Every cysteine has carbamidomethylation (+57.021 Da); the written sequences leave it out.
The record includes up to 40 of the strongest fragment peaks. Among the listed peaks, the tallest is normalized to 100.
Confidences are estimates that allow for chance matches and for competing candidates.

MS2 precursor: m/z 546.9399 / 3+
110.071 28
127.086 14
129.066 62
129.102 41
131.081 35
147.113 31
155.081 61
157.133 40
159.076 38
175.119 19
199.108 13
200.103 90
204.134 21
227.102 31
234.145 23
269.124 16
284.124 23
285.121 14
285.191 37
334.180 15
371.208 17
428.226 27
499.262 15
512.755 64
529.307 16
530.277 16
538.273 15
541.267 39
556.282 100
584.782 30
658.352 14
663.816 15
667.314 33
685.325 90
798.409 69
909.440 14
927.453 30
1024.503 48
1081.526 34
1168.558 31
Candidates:
1) AGAISASGPELEGAGHSK 0.99
Modified residues: none | Share of listed intensity explained: 84% | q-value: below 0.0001 | Source protein: AHNAK nucleoprotein (Ahnak, E9Q616) | Position in protein: 228-245 | Neutral mass: 1637.798 Da
What each peak is: imm(H) (110.071) | GP-28 internal (127.086) | b2 (129.066) | y1-18 (129.102) | SA-28 internal (131.081) | y1 (147.113) | GP internal (155.081) | SA internal (159.076) | PE-28 internal (199.108) | b3 (200.103) | PE internal (227.102) | y2 (234.145) | GPE internal (284.124) | y4 (428.226) | y5 (499.262) | y10^2 (512.755) | y6-18 (538.273) | y11^2 (541.267) | y6 (556.282) | y12^2 (584.782) | y14^2 (663.816) | y7-18 (667.314) | y7 (685.325) | y8 (798.409) | y9-18 (909.440) | y9 (927.453) | y10 (1024.503) | y11 (1081.526) | y12 (1168.558)

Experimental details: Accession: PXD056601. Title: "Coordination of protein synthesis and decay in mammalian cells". The sample was prepared from Mus musculus. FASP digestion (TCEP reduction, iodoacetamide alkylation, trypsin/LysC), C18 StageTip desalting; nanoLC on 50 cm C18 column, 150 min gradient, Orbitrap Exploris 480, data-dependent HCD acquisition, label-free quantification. Proteins were digested with trypsin. The instrument was Orbitrap Exploris 480, and the fragmentation method was HCD.